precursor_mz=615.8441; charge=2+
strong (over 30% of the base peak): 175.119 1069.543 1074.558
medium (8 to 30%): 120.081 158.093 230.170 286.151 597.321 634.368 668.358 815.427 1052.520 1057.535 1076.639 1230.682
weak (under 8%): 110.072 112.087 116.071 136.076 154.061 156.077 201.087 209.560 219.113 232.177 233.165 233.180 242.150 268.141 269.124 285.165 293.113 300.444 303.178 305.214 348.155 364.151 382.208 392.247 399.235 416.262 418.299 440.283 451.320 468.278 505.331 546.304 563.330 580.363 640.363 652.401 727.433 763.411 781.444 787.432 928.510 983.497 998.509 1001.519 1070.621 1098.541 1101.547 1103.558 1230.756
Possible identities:
1. [TMTpro]-YEAFLQR, high, 99%
Molecular formula: C51[13C]7H88N12[15N]2O15 | Calculated monoisotopic mass: 1229.6729 Da | Mass error: +0.6 ppm | Matched intensity: 44% | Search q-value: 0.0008 | Measured neutral mass: 1229.674 Da
Fragment assignments: [(175.119, "y1"), (634.368, "y5"), (668.358, "b3"), (120.081, "imm F"), (815.427, "b4"), (1230.682, "precursor"), (597.321, "b2"), (286.151, "y2-17"), (158.093, "y1-17"), (136.076, "imm Y"), (787.432, "a4"), (468.278, "b1"), (305.214, "intact tag"), (112.087, "imm R-17"), (303.178, "y2"), (763.411, "y6"), (399.235, "y3-17"), (563.330, "y4"), (348.155, "internal EAF"), (416.262, "y3"), (440.283, "a1"), (928.510, "b5"), (382.208, "y6^2+"), (640.363, "a3"), (546.304, "y4-17")]

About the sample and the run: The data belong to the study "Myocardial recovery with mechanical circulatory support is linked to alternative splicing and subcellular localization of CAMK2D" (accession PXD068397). Biological source: Homo sapiens. Proteins were cut into peptides with trypsin. Source instrument: Q Exactive HF-X. Processing: isotope clusters collapsed and converted to charge 1; other peaks left as measured.